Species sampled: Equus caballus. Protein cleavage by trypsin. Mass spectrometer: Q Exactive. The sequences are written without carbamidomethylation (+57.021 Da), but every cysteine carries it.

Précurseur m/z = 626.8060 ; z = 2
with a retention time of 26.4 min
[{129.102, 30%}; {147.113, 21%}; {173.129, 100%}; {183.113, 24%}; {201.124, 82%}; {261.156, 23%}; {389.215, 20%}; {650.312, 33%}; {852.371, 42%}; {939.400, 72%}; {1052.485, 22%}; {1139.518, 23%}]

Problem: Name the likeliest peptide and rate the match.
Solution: ISLSSDSSSGANK
Assignment confidence: 0.99
Other possibilities: none found

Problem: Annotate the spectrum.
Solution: 129.102 = y1-H2O+, 147.113 = y1+, 173.129 = a2+, 183.113 = b2-H2O+, 201.124 = b2+, 261.156 = y2+, 389.215 = y4+, 650.312 = y7+, 852.371 = y9+, 939.400 = y10+, 1052.485 = y11+, 1139.518 = y12+

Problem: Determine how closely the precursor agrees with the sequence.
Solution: With a calculated m/z of 626.8044, the error comes to +2.5 ppm.

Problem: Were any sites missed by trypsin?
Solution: Zero.

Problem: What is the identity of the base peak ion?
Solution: It is a2+ at m/z 173.129: the first 2 residues (IS), charge 1+, minus CO.